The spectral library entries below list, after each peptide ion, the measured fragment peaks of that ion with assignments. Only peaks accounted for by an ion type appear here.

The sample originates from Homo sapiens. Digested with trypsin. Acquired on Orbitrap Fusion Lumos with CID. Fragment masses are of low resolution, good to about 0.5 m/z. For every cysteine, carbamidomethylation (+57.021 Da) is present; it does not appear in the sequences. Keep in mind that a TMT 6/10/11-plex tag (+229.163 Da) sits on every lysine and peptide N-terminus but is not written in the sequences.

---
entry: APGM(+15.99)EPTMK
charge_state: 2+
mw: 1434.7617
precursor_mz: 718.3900
mz: [273.28,301.33,376.38,568.44,705.57,731.47,834.60,1135.67]
intensity: [19,64,17,69,78,17,12,100]
ion: ["a1","b1","y1","y8(2+)","y4","b5","y5","y8"]
Reliability: very strong, 99%

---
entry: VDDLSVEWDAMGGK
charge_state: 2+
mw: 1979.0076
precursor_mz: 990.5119
mz: [329.26,376.30,433.34,444.29,490.34,559.32,621.42,672.41,692.51,741.49,759.48,807.51,830.53,840.58,858.57,975.64,981.53,1104.60,1122.67,1173.67,1221.77,1288.66,1289.61,1308.78,1359.78,1421.85,1490.79,1518.86,1536.88,1547.83,1651.86]
intensity: [8,6,7,24,20,74,14,15,100,11,24,17,9,11,31,9,15,7,41,12,21,91,9,35,16,81,15,6,22,6,17]
ion: ["b1","y1","y2","b2","y3","b3","y4","b4","y5","b5-H2O","b5","y6","a6","b6-H2O","b6","y7-H2O","precursor-H2O(2+)","y8-H2O","y8","b8","y9","b9","b9 isotope","y10","b10","y11","b11","y12-H2O","y12","b12","y13"]
Reliability: very strong, 99%

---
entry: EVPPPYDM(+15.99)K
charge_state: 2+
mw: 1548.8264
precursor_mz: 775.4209
mz: [331.27,359.22,430.32,458.35,459.36,523.40,546.84,555.39,898.56,995.63,1027.64,1092.62,1093.61,1191.69]
intensity: [10,37,17,74,19,23,24,7,7,12,28,100,6,8]
ion: ["a1","b1","a2","b2","b2 isotope","y2","y7(2+)","b3","y5","y6","b7","y7","y7 isotope","y8"]
Reliability: very strong, 99%

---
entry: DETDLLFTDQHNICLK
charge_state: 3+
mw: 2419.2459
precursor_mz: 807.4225
mz: [345.27,376.30,458.86,489.37,507.39,571.41,628.91,649.43,650.43,679.43,690.39,744.14,753.01,762.56,763.86,772.96,775.43,821.15,830.04,859.47,866.12,876.57,877.45,886.50,916.51,966.51,974.36,1013.70,1014.68,1023.12,1063.62,1124.59,1164.56,1279.68,1280.58,1357.81,1407.77,1408.70]
intensity: [6,26,5,22,25,11,6,100,7,11,47,7,13,66,15,37,10,11,76,7,18,85,20,49,45,20,5,24,6,27,25,9,8,73,10,6,37,6]
ion: ["b1","y1","b6(2+)","y2","y6(2+)","y7(2+)","y8(2+)","y3","y3 isotope","y9(2+)","b4","y10-H2O(2+)","y10(2+)","y4","b11-H2O(2+)","b11(2+)","a5","b12-H2O(2+)","b12(2+)","y5-NH3","y12(2+)","y5","y5 isotope","b13(2+)","b6","b14(2+)","y14(2+)","y6","y6 isotope","b15(2+)","b7","y7-NH3","b8","b9","b9 isotope","y9","b10","b10 isotope"]
Reliability: very strong, 99%